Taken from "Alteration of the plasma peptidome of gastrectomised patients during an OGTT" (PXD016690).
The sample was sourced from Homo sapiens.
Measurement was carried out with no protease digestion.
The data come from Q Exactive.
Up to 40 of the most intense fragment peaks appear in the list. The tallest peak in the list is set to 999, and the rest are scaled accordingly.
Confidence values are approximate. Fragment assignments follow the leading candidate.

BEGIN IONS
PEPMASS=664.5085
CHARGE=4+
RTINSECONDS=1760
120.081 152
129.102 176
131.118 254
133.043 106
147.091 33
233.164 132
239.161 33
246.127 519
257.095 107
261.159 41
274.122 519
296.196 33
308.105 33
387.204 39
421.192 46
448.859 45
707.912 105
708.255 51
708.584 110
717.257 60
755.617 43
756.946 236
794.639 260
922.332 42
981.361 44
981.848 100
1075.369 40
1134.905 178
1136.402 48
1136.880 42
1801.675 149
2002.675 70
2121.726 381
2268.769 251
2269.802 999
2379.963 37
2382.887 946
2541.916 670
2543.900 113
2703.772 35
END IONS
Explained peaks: y19 2541.916; a2 246.127; b2 274.122; y16 2121.726; y18+++ 794.639; y17 2268.769; y17+++ 756.946; y17++ 1134.905; imm. F 120.081; y14 1801.675; int(IF-CO) 233.164; imm. C(cam) 133.043; y16+++ 707.912; int(C(+57.02)IF) 421.192; y15++ 981.361; int(IF) 261.159; b3 387.204; int(FC(+57.02)) 308.105
Proposed peptide: IC(+57.02)IFC(+57.02)C(+57.02)GC(+57.02)C(+57.02)HRSKC(+57.02)GMC(+57.02)C(+57.02)KT 90%
PTMs: carbamidomethylation on C2, carbamidomethylation on C5, carbamidomethylation on C6, carbamidomethylation on C8, carbamidomethylation on C9, carbamidomethylation on C14, carbamidomethylation on C17 and carbamidomethylation on C18; Molecular formula: C101H167N35O31S9; Precursor error: -0.2 ppm; Backbone bonds with an ion: 6 of 19; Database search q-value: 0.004; Observed mass: 2654.005 Da